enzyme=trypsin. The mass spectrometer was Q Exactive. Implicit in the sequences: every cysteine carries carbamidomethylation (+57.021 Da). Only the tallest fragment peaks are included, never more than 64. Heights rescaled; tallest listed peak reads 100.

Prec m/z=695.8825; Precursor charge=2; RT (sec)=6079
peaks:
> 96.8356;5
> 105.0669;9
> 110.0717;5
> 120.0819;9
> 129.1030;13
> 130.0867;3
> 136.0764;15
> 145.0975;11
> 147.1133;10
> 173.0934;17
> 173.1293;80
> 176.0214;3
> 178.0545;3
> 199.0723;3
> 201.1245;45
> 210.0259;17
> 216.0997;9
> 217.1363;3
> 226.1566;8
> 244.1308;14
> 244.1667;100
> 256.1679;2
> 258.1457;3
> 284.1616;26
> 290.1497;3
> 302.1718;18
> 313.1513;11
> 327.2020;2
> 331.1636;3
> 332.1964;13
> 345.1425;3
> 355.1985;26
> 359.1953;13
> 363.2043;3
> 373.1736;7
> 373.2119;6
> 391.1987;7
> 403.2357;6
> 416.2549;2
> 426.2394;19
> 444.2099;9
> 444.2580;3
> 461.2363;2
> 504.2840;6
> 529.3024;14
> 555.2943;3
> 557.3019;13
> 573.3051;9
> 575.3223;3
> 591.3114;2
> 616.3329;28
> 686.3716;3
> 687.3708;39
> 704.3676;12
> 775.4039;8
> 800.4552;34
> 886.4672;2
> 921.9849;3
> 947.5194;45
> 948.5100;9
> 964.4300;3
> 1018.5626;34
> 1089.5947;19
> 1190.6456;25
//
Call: SITAAFLASGIDPK
Confidence: secure
Precursor error: +0.0 ppm; Backbone bonds with an ion: 11 of 13
Explained peaks: {"147.1133": "y_1", "244.1667": "y_2", "359.1953": "y_3", "529.3024": "y_5", "616.3329": "y_6", "687.3708": "y_7", "800.4552": "y_8", "947.5194": "y_9", "1018.5626": "y_10", "1089.5947": "y_11", "1190.6456": "y_12", "201.1245": "b_2", "302.1718": "b_3", "373.2119": "b_4", "591.3114": "b_6", "129.1030": "y_1-H2O", "130.0867": "y_1-NH3", "226.1566": "y_2-H2O", "284.1616": "b_3-H2O", "355.1985": "b_4-H2O", "426.2394": "b_5-H2O", "573.3051": "b_6-H2O", "173.1293": "a_2", "145.0975": "internal TA-CO", "173.0934": "internal TA", "216.0997": "internal ASG", "244.1308": "internal TAA", "258.1457": "internal SGI", "290.1497": "internal AAF", "332.1964": "internal AFL", "373.1736": "internal SGID", "391.1987": "internal TAAF", "403.2357": "internal AAFL", "120.0819": "immonium F"}